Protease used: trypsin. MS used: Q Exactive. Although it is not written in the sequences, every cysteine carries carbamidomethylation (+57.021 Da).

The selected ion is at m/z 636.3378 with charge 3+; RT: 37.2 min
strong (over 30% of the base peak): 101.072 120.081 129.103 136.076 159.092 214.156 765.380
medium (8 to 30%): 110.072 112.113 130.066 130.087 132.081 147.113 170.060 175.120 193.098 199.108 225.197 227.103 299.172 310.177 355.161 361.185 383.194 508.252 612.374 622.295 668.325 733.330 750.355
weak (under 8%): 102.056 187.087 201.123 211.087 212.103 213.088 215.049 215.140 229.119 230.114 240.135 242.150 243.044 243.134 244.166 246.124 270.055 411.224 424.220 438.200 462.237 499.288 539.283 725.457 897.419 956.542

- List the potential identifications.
  KQIEILSGSWPEQTYK - confident

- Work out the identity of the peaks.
  101.07 → imm. Q
102.06 → imm. E
129.10 → y1-H2O
130.09 → y1-NH3
136.08 → imm. Y
147.11 → y1
159.09 → imm. W
240.14 → b2-NH3
310.18 → y2
355.16 → int PEQ
383.19 → y6^2+
411.22 → y3
499.29 → b4
539.28 → y4
612.37 → b5
668.33 → y5
725.46 → b6
765.38 → y6
956.54 → b9

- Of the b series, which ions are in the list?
  b4, b5, b6 and b9.

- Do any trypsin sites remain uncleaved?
  Yes; the enzyme missed 1, after K1.

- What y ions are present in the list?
  y1, y2, y3, y4, y5 and y6.